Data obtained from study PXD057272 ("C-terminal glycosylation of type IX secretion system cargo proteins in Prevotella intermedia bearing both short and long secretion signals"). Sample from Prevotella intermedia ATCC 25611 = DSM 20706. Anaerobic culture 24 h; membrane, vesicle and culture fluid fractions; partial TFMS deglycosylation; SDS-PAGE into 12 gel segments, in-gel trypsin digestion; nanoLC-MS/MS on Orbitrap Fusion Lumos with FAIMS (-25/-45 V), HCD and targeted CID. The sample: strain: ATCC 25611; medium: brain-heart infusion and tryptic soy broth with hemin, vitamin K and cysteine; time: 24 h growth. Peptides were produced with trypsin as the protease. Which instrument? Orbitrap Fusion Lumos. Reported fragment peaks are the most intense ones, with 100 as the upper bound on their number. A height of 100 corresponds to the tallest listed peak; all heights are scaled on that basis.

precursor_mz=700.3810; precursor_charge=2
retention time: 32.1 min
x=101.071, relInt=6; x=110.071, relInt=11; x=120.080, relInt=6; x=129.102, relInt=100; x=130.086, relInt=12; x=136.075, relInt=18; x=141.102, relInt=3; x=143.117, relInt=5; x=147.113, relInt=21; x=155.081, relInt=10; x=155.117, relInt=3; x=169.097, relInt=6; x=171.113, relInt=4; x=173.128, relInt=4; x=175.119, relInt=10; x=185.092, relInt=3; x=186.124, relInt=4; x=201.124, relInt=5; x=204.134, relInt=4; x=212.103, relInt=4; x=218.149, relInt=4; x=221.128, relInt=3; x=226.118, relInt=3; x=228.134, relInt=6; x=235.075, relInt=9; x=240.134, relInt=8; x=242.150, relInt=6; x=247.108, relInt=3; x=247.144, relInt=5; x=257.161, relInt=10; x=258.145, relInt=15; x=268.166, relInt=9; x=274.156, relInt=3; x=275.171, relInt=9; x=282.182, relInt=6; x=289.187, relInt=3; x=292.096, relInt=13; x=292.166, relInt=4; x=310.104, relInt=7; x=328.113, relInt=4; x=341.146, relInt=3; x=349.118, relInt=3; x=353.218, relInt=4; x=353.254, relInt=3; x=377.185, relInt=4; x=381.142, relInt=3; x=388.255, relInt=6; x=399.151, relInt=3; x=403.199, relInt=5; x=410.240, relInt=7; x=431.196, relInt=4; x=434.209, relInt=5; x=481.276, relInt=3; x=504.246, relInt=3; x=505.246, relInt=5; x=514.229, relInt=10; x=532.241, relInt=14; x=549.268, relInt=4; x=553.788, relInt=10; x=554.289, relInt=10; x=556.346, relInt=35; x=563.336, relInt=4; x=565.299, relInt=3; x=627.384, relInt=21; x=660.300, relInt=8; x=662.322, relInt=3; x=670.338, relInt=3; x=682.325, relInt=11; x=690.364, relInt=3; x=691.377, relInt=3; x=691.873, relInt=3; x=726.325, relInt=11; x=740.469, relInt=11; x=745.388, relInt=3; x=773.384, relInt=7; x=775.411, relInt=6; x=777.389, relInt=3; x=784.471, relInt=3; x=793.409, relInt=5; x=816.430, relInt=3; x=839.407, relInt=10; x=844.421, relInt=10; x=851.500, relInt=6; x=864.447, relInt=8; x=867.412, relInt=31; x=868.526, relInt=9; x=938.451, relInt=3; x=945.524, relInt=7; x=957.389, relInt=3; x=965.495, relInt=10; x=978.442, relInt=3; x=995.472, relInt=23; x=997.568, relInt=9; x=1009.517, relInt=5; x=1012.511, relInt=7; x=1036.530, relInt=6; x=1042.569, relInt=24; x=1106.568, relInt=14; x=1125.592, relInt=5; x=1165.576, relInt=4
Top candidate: (pyro)-EYKEQIAPALQK
Certainty: 75%
Measured neutral mass: 1398.747 Da
Assigned peaks: 101.071 (immonium Q), 129.102 (y1-H2O), 130.086 (y1-NH3), 136.075 (immonium Y), 147.113 (y1), 240.134 (internal-APA), 247.108 (a2), 257.161 (y2-H2O), 258.145 (y2-NH3), 275.171 (y2), 282.182 (internal-IAP), 353.218 (internal-IAPA), 388.255 (y3), 403.199 (b3), 410.240 (internal-QIAP), 504.246 (a4), 514.229 (b4-H2O), 532.241 (b4), 549.268 (internal-YKEQ), 556.346 (y5), 563.336 (y10(2+)), 627.384 (y6), 660.300 (b5), 691.377 (prec-H2O(2+)), 691.873 (prec-NH3(2+)), 740.469 (y7), 745.388 (a6), 773.384 (b6), 816.430 (a7), 844.421 (b7), 851.500 (y8-NH3), 868.526 (y8), 997.568 (y9), 1012.511 (b9), 1125.592 (b10)